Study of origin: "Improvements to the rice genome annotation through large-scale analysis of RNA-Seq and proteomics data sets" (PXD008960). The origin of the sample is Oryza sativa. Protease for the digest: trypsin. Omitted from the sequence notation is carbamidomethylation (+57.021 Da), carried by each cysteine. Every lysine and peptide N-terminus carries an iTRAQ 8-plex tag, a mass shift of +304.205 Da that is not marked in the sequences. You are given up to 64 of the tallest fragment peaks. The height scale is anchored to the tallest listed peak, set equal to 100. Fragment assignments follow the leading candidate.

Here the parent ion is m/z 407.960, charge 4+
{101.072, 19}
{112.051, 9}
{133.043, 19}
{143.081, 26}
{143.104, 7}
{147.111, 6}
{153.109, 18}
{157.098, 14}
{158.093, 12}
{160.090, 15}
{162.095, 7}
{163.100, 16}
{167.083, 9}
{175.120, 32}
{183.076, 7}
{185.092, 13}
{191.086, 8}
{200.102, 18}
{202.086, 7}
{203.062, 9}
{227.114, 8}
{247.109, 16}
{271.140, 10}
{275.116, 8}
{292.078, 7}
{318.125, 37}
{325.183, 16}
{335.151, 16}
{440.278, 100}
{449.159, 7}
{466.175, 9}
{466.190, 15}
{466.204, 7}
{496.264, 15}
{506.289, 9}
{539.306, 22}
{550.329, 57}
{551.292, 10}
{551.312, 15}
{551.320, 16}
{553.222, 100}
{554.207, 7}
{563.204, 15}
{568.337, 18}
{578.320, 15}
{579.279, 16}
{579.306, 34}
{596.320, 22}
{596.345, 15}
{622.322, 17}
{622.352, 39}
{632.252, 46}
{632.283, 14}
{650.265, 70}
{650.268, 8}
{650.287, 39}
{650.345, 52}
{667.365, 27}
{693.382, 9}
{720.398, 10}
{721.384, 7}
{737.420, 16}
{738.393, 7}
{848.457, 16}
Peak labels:
101.072  imm(Q)
133.043  imm(C(cam))
158.093  y1-NH3
175.120  y1
271.140  int. AAQ
318.125  y2-NH3
335.151  y2
449.159  y3-NH3
466.190  y3
553.222  y4
568.337  a2
578.320  b2-H2O
579.306  b2-NH3
596.345  b2
632.252  y5-H2O
650.268  y5
650.345  b3-NH3
667.365  b3
720.398  b4-H2O
721.384  b4-NH3
848.457  b5-H2O
Top hit: QYAAQLPSMCR (prob. 0.99)
Modifications: only the fixed ones | Theoretical neutral mass: 1627.8117 Da | Backbone bonds with an ion: 7 of 10 | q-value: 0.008 | Measured neutral mass: 1627.811 Da | Stretches of unproven order: Q1-Y2, A4-L6